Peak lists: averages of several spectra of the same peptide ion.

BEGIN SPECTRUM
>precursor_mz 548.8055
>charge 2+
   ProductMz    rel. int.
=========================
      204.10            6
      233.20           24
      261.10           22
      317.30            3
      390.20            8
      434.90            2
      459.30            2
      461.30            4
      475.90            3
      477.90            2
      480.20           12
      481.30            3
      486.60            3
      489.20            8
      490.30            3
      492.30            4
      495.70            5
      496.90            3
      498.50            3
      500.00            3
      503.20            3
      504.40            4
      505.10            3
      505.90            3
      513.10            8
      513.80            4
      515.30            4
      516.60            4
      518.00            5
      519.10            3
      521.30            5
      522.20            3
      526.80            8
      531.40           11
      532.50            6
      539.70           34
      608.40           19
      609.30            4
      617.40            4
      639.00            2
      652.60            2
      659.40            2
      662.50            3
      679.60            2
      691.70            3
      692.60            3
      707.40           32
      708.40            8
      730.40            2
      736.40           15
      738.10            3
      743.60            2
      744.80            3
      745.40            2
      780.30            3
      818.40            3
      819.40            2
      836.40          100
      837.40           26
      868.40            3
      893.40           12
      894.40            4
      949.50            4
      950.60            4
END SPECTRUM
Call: FLEVQYIGK
Conf.: near certain, 99%
Molecular formula: C53H81N11O14; Explained intensity: 69%; Backbone bonds with an ion: 8 of 8; Order taken from the database: none
Peaks accounted for: 836.40 (y7) | 539.70 (prec-H2O^2) | 707.40 (y6) | 837.40 (y7 M+1) | 233.20 (a2) | 261.10 (b2) | 608.40 (y5) | 480.20 (y4) | 893.40 (b7) | 708.40 (y6 M+1) | 489.20 (b4) | 390.20 (b3) | 204.10 (y2) | 617.40 (b5) | 609.30 (y5 M+1) | 894.40 (b7 M+1) | 950.60 (b8) | 949.50 (y8) | 780.30 (b6) | 490.30 (b4 M+1) | 317.30 (y3) | 481.30 (y4 M+1) | 818.40 (y7-H2O)

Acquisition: Sample source (organism): Schizosaccharomyces pombe. The fragments were produced by CID. Fragment m/z values are accurate only to about 0.5.